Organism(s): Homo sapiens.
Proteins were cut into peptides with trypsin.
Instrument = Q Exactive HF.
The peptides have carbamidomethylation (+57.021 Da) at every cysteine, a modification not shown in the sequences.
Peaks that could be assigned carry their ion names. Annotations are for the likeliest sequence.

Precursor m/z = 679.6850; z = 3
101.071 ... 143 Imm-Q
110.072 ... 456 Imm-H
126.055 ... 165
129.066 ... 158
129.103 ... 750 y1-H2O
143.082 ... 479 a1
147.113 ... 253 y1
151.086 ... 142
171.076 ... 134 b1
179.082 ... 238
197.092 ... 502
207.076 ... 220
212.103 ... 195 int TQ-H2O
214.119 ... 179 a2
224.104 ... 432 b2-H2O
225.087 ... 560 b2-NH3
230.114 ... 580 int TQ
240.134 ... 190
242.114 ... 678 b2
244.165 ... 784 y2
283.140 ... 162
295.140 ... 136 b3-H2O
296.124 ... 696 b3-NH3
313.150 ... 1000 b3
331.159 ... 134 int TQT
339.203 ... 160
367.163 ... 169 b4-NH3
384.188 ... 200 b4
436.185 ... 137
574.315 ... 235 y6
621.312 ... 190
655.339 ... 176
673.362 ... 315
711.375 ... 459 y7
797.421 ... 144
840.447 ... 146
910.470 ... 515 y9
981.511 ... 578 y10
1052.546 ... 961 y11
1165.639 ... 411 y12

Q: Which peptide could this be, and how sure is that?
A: (ac)-QAAASATQTIAAAQHAASTPK [0.85]

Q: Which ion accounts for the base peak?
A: The signal at m/z 313.150 is annotated b3: the first 3 residues (QAA), charge 1+.